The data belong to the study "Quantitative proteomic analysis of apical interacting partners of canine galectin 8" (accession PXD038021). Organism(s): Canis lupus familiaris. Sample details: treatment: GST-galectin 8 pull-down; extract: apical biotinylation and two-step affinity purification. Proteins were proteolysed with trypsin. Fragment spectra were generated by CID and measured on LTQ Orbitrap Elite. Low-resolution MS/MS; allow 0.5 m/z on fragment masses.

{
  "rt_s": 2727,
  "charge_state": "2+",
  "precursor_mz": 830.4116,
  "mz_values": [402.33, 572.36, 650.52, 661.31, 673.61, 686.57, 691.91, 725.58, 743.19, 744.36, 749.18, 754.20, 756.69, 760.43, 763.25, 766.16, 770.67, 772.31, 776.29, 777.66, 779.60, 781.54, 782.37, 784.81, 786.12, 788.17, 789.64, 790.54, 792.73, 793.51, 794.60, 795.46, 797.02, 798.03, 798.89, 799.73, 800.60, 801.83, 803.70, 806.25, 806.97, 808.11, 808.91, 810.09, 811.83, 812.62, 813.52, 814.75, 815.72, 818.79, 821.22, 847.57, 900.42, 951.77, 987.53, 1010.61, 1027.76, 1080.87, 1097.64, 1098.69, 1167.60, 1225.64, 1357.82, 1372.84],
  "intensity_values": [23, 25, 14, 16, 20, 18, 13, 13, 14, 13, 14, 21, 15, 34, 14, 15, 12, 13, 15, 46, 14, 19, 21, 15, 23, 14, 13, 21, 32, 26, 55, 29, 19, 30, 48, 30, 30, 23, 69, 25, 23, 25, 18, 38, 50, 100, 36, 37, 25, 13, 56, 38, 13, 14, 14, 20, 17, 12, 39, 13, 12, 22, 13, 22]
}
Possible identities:
* C[+71.0371]IFQSYSSTGLVQR [75%]
* something else [25%]
Peak assignments: y3 +VQR at 402.33, y5 +GL at 572.36, y6 +T at 673.61, y7 +S at 760.43, y8 +S at 847.57, y9 +Y at 1010.61, y10 +S at 1097.64, y11 +Q at 1225.64, y12 +F at 1372.84, b5 at 650.52, b7 +YS at 900.42, b8 +S at 987.53, b12 at 1357.82, p-H2O^2+ at 821.22, y10 13C at 1098.69